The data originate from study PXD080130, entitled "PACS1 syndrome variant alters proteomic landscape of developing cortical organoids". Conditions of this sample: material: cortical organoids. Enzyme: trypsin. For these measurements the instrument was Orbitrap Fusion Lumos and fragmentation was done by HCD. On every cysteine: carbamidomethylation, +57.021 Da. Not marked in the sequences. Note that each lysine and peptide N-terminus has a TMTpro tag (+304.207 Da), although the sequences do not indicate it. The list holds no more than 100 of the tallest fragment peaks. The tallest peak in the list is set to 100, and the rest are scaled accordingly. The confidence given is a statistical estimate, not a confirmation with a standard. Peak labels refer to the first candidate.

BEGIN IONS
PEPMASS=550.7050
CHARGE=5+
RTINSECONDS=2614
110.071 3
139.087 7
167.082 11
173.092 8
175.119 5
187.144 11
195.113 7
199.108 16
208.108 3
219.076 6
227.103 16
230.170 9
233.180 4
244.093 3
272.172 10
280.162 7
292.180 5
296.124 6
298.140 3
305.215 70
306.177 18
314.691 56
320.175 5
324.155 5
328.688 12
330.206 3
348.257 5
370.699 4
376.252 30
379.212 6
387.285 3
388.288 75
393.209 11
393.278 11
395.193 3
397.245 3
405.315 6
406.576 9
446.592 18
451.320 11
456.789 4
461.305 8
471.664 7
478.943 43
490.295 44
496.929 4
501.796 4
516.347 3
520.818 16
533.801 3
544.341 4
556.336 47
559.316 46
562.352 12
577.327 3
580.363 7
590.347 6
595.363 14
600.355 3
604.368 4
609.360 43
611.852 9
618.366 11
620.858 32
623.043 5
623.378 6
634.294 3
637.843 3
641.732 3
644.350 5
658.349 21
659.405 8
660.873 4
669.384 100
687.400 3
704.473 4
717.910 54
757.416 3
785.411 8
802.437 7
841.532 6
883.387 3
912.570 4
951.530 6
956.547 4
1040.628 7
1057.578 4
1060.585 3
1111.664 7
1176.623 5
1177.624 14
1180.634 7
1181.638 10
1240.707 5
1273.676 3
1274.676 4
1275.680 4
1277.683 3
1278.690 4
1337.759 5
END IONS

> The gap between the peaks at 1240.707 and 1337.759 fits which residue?
The distance between the peaks is 97.052, which fits the residue mass of proline (P), 97.053.

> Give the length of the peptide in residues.
Residue count: 17.

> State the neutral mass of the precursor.
The m/z less the proton mass (1.00728), all multiplied by 5, is 2748.489 Da.

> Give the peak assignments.
175.12 y1; 272.17 y2; 704.47 y3; 841.53 y4; 912.57 y5; 456.79 y5^2; 1040.63 y7; 520.82 y7^2; 1111.66 y8; 556.34 y8^2; 1240.71 y9; 620.86 y9^2; 1337.76 y10; 669.38 y10^2; 446.59 y10^3; 717.91 y11^2; 478.94 y11^3; 623.04 y12^3; 376.25 b1; 490.30 b2; 883.39 b5; 658.35 b6^2; 611.85 y9-18^2; 660.87 y10-17^2; 559.32 b3-98; 785.41 b5-98; 609.36 b6-98^2; 348.26 a1; 195.11 internal-PP; 199.11 internal-PE-28; 227.10 internal-PE; 298.14 internal-PEA; 324.16 internal-PPE; 395.19 internal-PPEA; 544.34 internal-EK-18; 562.35 internal-EK; 659.41 internal-PEK; 110.07 imm(H); 305.22 cleaved tag; 623.38 y12^3 iso1

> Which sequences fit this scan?
1. ANS[Phospho]PEKPPEAGAAHKPR: almost certain

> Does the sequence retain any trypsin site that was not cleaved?
No site was missed.

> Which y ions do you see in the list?
y1, y2, y3, y4, y5, y7, y8, y9, y10, y11 and y12.